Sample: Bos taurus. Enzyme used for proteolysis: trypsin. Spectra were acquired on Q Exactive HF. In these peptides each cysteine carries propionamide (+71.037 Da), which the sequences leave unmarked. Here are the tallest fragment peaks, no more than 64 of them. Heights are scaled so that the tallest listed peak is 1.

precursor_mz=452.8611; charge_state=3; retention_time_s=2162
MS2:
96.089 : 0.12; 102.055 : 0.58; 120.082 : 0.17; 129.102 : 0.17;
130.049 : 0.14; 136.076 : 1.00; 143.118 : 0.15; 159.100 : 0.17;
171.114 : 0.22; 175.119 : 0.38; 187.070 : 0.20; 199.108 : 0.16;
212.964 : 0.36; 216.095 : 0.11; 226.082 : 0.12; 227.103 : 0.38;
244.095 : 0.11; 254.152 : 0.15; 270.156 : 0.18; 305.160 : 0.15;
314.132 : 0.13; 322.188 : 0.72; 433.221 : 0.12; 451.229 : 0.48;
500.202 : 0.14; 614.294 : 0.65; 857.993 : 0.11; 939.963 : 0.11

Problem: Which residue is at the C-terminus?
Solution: That is arginine (R).

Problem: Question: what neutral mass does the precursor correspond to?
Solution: It is 1355.561 Da, since (m/z − 1.00728) × 3 gives that value.

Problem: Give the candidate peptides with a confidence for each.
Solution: ENPESGEYEFR (high)

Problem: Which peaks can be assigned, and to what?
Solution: 102.055: a1 | 120.082: Imm-F | 136.076: Imm-Y | 175.119: y1 | 187.070: GE internal | 199.108: PE-28 internal | 216.095: a2 | 226.082: b2-18 | 227.103: PE internal | 244.095: b2 | 305.160: y2-17 | 322.188: y2 | 433.221: y3-18 | 451.229: y3 | 500.202: y8-17^2+ | 614.294: y4